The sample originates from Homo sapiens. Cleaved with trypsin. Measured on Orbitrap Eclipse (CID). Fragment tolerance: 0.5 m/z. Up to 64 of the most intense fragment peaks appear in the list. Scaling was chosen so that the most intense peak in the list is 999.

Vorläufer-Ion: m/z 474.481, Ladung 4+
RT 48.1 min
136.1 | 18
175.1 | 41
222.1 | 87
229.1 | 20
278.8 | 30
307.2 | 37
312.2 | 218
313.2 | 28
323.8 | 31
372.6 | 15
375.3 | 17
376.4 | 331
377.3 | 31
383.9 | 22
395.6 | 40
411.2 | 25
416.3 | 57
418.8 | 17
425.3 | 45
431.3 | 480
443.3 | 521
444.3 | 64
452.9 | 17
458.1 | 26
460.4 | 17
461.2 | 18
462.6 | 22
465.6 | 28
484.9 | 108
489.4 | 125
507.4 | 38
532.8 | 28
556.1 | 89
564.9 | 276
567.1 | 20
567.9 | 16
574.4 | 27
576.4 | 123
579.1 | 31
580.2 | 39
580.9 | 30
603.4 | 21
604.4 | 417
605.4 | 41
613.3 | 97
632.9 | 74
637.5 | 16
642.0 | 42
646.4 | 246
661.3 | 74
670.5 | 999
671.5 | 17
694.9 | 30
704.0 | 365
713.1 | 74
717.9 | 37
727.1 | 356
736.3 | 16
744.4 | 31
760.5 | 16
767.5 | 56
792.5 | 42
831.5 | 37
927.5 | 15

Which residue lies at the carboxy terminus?
R = arginine.

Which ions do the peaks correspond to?
136.1: imm. Y, 175.1: y1, 222.1: y3(2+), 278.8: y4(2+), 307.2: y5(2+), 312.2: y2, 376.4: b1, 377.3: b1 isotope, 416.3: y7(2+), 431.3: y10(3+), 443.3: y3, 444.3: y3 isotope, 484.9: y8(2+), 489.4: b2, 532.8: b6(2+), 556.1: y9-H2O(2+), 564.9: y9(2+), 576.4: a3 or b7(2+), 604.4: b3, 605.4: b3 isotope, 613.3: y5, 632.9: b8-H2O(2+), 642.0: b8(2+), 646.4: y10(2+), 670.5: b9(2+), 704.0: y11(2+), 727.1: b10(2+), 744.4: y6, 767.5: b4, 792.5: b11(2+), 831.5: y7, 927.5: b5

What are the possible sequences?
(+304.21)-ALDYC(+57.02)HSMGIMHR (prob. 99%)

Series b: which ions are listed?
b1, b2, b3, b4, b5, b6, b8, b9, b10 and b11.

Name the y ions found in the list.
y1, y2, y3, y4, y5, y6, y7, y8, y9, y10 and y11.